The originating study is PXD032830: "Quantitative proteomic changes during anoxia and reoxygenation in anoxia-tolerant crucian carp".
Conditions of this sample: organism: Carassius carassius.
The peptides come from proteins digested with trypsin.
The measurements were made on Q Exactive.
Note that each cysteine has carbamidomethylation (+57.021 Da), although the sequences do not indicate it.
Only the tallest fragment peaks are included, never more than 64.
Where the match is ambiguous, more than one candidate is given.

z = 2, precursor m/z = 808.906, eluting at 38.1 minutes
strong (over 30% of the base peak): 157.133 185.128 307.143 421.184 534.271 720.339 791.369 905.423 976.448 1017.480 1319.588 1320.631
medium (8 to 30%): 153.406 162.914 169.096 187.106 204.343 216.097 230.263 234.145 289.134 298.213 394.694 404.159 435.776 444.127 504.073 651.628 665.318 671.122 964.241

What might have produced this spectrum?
{"ALISQQANAGELNCK": "99%"}

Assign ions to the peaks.
157.13 [a2], 185.13 [b2], 216.10 [SQ internal], 289.13 [y2-H2O], 298.21 [b3], 307.14 [y2], 404.16 [y3-NH3], 421.18 [y3], 534.27 [y4], 720.34 [y6], 791.37 [y7], 905.42 [y8], 976.45 [y9], 1319.59 [y12]

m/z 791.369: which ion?
The ion at m/z 791.369 is y7, corresponding to the last 7 residues (AGELNCK), charge 1+.